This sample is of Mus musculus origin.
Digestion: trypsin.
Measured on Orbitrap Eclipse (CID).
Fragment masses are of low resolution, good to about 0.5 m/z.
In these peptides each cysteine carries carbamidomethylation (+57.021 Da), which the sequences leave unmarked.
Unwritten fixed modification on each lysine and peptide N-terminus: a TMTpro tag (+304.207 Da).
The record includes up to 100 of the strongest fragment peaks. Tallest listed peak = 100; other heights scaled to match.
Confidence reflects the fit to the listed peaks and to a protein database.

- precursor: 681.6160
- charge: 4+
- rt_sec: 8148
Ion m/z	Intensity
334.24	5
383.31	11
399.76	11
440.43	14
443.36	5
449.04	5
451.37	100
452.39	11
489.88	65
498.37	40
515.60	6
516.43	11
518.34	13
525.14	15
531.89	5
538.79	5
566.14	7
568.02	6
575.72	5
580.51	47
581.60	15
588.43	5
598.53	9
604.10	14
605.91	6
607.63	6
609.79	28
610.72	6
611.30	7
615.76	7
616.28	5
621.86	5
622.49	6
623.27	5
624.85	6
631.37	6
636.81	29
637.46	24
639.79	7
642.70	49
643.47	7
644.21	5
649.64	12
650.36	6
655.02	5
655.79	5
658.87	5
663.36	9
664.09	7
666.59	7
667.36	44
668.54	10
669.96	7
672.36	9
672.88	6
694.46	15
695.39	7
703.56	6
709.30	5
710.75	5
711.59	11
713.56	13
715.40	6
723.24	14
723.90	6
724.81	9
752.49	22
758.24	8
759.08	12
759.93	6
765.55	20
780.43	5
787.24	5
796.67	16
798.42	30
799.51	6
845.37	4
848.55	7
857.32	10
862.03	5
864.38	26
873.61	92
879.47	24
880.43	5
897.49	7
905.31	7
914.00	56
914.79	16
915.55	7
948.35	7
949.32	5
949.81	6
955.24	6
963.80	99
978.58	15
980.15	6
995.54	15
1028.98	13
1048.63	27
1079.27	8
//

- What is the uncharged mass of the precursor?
  It comes to 2722.435 Da, via (m/z − 1.00728) × 4.

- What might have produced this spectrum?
  1. YILANVGDQFCQLVMSEK (99%)

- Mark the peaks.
  y4(2+) 399.76
y1 451.37
y1 isotope 452.39
b6(2+) 489.88
y2 580.51
y2 isotope 581.60
y3 667.36
y3 isotope 668.54
b3 694.46
b3 isotope 695.39
b10(2+) 713.56
y9(2+) 723.24
b4 765.55
y4-18 780.43
y4 798.42
y4 isotope 799.51
y12(2+) 873.61
b5 or y5-18 879.47
y5 897.49
b13(2+) 914.00
b14(2+) 963.80
b6 978.58
b15(2+) 1028.98

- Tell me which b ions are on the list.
  b3, b4, b6, b10, b13, b14 and b15.